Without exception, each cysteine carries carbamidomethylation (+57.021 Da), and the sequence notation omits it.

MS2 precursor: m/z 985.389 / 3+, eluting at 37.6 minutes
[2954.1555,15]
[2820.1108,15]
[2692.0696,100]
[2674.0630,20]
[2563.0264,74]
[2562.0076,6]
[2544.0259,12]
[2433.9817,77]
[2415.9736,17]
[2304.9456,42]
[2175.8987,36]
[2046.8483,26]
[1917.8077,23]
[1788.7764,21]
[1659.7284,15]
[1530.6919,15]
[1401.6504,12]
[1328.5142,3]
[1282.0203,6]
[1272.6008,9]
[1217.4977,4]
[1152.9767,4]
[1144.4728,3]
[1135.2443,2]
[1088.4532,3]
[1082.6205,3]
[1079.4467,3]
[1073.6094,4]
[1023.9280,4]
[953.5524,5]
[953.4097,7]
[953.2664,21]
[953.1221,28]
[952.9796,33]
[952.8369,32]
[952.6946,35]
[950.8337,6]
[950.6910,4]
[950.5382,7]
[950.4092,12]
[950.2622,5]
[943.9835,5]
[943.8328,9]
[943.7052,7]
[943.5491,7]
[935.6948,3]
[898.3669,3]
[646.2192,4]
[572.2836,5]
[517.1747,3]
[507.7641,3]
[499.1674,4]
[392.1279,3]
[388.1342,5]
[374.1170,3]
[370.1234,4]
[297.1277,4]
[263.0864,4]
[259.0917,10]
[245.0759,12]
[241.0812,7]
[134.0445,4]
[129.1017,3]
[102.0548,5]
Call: RKKVEEEDEEEEEEEEEEEEEED
Match confidence: confident
Alternative assignments: n/a
Modified residues: none
Molecular formula: C116H176N28O62
Explained intensity: 69%
Organism: Homo sapiens
Observed mass: 2953.145 Da
Order not shown by the fragments: R1-D8
Labelled peaks:
  134.0445 y1
  263.0864 y2
  392.1279 y3
  507.7641 b8++
  572.2836 b9++
  1272.6008 b10
  1401.6504 b11
  1530.6919 b12
  1659.7284 b13
  1788.7764 b14
  1917.8077 b15
  2046.8483 b16
  1023.9280 b16++
  2175.8987 b17
  1088.4532 b17++
  2304.9456 b18
  1152.9767 b18++
  2433.9817 b19
  1217.4977 b19++
  2563.0264 b20
  1282.0203 b20++
  2692.0696 b21
  245.0759 y2-H2O
  374.1170 y3-H2O
  950.4092 b15-H2O++
  1079.4467 b17-H2O++
  1144.4728 b18-NH3++
  2415.9736 b19-H2O
  2674.0630 b21-H2O
  2954.1555 precursor
  241.0812 int EE-H2O
  259.0917 int EE
  370.1234 int EEE-H2O
  388.1342 int EEE
  517.1747 int EEEE
  102.0548 Imm-E

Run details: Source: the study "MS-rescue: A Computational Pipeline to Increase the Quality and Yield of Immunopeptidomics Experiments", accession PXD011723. This one is from Homo sapiens. Conditions of this sample: strain: Jurkat; material: cells; health: T-cell acute lymphoblastic leukemia; treatment: lysis with sodium deoxycholate; dose: 0.25% (w/v); extract: HLA class I immunoprecipitation (W6/32); fraction: pooled even fractions. Take into account that no protease digestion was applied to these peptides. MS/MS acquired on Orbitrap Fusion Lumos.